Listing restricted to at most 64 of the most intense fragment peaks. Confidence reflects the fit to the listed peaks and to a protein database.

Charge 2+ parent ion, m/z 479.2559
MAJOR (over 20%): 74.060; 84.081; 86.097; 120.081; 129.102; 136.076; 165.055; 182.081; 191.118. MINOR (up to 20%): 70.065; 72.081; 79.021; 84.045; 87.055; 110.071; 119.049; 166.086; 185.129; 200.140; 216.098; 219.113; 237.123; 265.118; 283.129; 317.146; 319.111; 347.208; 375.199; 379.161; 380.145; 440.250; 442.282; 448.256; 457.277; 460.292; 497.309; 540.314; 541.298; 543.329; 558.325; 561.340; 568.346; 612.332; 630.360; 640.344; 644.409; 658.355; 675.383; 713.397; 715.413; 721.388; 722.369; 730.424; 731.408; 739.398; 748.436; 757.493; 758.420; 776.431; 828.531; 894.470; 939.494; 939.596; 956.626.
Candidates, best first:
* FAKLTNTY	0.99
Modifications: none; Molecular formula: C45H68N10O13; Precursor mass error: +0.5 ppm; Intensity explained: 70%; Bonds covered: 6 of 7; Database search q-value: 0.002; Protein: Eukaryotic translation initiation factor 6 (EIF6, P56537); Location: 16-23; Protein's organism: Homo sapiens; Precursor neutral mass: 956.497 Da; Stretches of unproven order: F1-A2
Marked peaks: 74.06 (immonium T) | 84.08 (immonium K-NH3) | 86.10 (immonium L/I) | 87.06 (immonium N) | 120.08 (immonium F) | 136.08 (immonium Y) | 182.08 (y1) | 191.12 (a2) | 200.14 (internal AK) | 216.10 (internal TN) | 219.11 (b2) | 265.12 (y2-H2O) | 283.13 (y2) | 317.15 (internal TNT) | 347.21 (b3) | 379.16 (y3-H2O) | 380.15 (y3-NH3) | 442.28 (b4-H2O) | 457.28 (internal KLTN) | 460.29 (b4) | 543.33 (b5-H2O) | 561.34 (b5) | 658.36 (b6-NH3) | 675.38 (b6) | 721.39 (y6-H2O) | 722.37 (y6-NH3) | 739.40 (y6) | 748.44 (a7) | 758.42 (b7-H2O) | 776.43 (b7)

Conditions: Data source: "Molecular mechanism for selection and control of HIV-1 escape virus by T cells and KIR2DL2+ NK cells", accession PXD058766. Species in the dataset: Homo sapiens and Human immunodeficiency virus 1. The study examines how HLA-C*12:02-restricted CD8+ T cells select an HIV-1 Pol escape mutant (PolV472A) and how KIR2DL2+ NK cells recognise cells infected with it. HLA class I immunopeptidomes were profiled from CD4.221-C*12:02 cells infected with wild-type NL4-3 or the PolV472A mutant virus, each sample split into odd and even HPLC fraction pools. Experimental condition: strain: CD4.221-C*12:02; material: B lymphoblastoid cells; treatment: HIV-1 NL4-3 PolV472A infection; genotype: virus Pol V472A mutant; time: 3 days post infection; extract: HLA class I peptides (W6/32 immunoprecipitation); fraction: even fraction pool. Enzyme field: none; sample not digested. The spectra were recorded on Q Exactive HF.